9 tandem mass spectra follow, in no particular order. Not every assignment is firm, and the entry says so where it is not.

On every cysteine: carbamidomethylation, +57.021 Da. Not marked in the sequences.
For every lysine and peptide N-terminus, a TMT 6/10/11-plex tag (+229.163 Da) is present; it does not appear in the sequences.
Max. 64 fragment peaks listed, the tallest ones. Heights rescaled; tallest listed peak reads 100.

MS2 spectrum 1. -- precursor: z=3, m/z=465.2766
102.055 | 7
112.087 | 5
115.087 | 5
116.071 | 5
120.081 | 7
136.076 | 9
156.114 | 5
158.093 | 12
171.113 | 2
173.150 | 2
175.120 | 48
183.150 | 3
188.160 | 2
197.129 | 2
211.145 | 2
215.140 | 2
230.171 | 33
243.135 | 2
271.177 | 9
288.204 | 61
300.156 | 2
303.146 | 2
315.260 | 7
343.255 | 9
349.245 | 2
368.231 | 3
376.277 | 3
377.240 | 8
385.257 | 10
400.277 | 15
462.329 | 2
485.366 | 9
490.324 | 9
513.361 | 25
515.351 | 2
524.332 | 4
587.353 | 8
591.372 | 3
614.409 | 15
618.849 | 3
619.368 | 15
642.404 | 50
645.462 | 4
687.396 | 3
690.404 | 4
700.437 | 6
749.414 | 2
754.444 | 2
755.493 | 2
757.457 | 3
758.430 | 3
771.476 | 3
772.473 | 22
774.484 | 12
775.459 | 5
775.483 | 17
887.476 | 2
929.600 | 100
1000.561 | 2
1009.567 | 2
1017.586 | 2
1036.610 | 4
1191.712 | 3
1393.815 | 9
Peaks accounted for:
175.120  y_1 +R
775.459  y_4 +QKD
343.255  b_1 +I
490.324  b_2 +F
619.368  b_3 +E
158.093  y_1-NH3
757.457  y_4-H2O
887.476  y_5-NH3
315.260  a_1
462.329  a_2
591.372  a_3
102.055  immonium E
112.087  immonium R-NH3
120.081  immonium F
230.171  whole tag
Possible peptides:
1. IFEQKDR	15%
2. TLPWPGQPIR	10%
3. another sequence or form	75%

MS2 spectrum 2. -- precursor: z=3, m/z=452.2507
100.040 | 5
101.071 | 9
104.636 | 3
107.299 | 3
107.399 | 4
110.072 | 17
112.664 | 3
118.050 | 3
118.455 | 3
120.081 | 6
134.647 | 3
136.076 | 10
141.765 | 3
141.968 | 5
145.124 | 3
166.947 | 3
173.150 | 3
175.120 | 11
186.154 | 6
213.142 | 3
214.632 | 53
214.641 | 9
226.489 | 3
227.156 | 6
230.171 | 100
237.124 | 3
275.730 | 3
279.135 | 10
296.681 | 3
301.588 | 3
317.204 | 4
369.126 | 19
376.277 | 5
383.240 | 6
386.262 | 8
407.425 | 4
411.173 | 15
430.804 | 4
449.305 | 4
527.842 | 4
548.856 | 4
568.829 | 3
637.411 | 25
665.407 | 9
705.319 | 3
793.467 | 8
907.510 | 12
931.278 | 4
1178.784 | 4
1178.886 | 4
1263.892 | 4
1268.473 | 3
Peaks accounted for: none
Possible peptides: no peptide assigned

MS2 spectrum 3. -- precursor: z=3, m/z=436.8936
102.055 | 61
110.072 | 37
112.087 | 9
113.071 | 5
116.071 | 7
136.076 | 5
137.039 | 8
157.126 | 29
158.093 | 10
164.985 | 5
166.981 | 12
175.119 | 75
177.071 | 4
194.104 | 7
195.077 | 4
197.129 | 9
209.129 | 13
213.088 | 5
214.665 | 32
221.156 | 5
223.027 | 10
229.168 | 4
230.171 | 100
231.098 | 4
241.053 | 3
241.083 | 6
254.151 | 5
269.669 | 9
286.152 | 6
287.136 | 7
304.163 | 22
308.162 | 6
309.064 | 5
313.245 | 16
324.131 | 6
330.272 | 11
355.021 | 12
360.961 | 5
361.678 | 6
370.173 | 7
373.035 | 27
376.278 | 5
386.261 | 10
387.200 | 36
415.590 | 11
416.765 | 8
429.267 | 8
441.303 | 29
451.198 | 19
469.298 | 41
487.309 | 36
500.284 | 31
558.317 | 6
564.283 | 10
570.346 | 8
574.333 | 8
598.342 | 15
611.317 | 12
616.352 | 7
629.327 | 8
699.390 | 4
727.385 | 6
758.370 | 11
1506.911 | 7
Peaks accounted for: none
Possible peptides: unidentified

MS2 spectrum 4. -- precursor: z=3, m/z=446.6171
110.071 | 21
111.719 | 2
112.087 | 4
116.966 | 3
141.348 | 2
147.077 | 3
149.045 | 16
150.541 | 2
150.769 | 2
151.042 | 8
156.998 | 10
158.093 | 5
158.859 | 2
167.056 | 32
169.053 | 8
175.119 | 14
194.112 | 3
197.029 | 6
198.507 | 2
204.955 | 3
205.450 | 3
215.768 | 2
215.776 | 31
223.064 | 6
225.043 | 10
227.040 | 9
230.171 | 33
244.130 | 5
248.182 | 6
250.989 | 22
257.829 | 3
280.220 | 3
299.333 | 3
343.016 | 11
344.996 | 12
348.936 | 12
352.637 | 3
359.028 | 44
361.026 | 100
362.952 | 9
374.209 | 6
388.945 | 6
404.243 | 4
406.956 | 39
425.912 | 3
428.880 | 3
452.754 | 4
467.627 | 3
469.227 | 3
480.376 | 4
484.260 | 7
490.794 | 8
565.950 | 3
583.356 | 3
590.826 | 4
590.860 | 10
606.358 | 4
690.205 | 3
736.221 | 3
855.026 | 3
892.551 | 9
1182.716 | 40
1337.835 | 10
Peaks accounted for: none
Possible peptides: no reliable match

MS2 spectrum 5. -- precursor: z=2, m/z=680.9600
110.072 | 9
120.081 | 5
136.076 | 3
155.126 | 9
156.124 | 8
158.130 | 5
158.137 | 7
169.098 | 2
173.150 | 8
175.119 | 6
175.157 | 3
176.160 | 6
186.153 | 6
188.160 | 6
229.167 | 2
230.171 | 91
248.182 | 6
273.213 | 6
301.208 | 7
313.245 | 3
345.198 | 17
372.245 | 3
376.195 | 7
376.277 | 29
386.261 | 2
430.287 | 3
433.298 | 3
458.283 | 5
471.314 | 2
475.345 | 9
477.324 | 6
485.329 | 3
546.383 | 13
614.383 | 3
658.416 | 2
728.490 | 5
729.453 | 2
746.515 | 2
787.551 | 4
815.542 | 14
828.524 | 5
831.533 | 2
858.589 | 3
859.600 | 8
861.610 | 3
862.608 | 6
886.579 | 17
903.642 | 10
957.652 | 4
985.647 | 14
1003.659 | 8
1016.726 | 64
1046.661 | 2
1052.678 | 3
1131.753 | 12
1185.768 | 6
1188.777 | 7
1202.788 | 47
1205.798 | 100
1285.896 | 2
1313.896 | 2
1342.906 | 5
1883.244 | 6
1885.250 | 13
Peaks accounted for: none
Possible peptides: not identified

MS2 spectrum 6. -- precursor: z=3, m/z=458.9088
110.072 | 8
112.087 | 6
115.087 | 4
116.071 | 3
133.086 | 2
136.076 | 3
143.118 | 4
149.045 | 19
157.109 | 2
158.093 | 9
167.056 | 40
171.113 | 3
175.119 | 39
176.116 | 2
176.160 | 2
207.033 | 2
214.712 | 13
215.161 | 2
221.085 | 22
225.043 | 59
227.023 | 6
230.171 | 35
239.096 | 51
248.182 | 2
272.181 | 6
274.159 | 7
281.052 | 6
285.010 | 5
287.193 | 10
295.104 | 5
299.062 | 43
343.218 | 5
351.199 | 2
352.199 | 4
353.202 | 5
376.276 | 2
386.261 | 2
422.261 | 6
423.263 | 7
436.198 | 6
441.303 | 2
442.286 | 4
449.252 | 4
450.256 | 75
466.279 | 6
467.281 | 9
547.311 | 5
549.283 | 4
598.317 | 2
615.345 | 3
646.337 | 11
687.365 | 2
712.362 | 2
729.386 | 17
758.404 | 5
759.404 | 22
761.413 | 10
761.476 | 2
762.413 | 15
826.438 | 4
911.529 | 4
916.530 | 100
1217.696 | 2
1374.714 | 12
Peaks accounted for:
175.119  y_1 +R
436.198  y_3 +CT
549.283  y_4 +L
646.337  y_5 +P
615.345  b_4
729.386  b_5 +N
826.438  b_6 +P
157.109  y_1-H2O
158.093  y_1-NH3
598.317  b_4-NH3
712.362  b_5-NH3
1374.714  precursor
112.087  immonium R-NH3
230.171  whole tag
Possible peptides:
1. RDGGNPLCTR	80%
2. another sequence or form	20%

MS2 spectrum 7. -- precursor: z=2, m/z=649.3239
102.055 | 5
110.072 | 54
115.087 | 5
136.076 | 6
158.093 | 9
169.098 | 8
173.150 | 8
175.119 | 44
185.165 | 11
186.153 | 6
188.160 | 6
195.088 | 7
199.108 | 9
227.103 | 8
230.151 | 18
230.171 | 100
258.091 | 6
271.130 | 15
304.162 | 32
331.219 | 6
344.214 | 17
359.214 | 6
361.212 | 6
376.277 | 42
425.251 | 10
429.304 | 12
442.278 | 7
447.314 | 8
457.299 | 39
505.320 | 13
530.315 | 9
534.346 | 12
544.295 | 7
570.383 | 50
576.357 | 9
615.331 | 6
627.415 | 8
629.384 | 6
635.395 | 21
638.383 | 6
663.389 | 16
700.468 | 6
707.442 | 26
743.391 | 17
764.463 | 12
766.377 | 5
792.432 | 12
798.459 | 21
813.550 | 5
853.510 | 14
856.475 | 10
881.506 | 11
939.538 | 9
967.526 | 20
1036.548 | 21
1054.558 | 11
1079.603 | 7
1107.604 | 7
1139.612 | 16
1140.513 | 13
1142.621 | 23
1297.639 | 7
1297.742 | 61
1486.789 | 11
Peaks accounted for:
175.119  y_1 +R
304.162  y_2 +E
361.212  b_1 +M
766.377  b_5
158.093  y_1-NH3
1297.639  precursor
102.055  immonium E
136.076  immonium Y
230.171  whole tag
Possible peptides:
1. MYGGQIDER	60%
2. another sequence or form	40%

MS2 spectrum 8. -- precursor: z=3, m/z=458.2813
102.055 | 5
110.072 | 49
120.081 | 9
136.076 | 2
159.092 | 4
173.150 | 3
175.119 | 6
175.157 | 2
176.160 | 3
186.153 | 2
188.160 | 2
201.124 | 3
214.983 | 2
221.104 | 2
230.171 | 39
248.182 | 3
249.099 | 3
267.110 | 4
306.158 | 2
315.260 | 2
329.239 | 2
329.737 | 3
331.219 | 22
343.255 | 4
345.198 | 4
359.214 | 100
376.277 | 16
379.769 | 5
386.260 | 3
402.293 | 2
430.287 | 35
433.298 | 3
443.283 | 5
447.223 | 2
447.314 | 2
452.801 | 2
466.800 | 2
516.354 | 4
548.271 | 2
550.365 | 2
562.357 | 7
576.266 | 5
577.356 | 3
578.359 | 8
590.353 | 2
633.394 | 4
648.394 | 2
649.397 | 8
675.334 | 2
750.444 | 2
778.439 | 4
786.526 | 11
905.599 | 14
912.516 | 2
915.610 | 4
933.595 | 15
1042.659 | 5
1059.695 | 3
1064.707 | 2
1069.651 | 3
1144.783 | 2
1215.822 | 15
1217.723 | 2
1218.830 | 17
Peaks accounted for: none
Possible peptides: unknown

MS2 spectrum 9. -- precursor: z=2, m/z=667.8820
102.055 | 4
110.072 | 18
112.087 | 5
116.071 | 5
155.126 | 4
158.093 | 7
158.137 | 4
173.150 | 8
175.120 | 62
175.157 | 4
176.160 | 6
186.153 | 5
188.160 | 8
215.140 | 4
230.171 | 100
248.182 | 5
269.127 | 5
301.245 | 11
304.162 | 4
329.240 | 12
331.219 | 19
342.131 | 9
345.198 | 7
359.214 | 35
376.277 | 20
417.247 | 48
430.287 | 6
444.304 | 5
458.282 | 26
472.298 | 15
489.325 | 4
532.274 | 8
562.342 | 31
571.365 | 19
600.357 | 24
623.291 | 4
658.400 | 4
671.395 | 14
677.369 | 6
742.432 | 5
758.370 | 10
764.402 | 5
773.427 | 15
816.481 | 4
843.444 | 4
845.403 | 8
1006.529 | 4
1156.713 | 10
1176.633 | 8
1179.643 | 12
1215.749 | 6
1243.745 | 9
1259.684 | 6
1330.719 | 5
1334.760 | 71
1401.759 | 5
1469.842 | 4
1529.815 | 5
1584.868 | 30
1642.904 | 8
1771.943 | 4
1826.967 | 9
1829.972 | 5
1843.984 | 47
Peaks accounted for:
376.277  y_1 +K
562.342  y_3 +DA
677.369  y_4 +D
359.214  b_1 +E
472.298  b_2 +L
658.400  b_4 +SV
773.427  b_5 +D
430.287  y_2-NH3
331.219  a_1
444.304  a_2
1334.760  precursor
102.055  immonium E
230.171  whole tag
Possible peptides:
1. ELSVDDAK	45%
2. ELVSDDAK	10%
3. another sequence or form	45%

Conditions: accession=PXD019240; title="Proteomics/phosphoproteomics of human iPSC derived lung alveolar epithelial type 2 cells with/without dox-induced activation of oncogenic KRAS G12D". The sample was sourced from Homo sapiens. Proteolysis: trypsin. Instrument = Q Exactive HF-X. Fragment peaks have been charge-reduced to 1+ wherever their charge could be determined.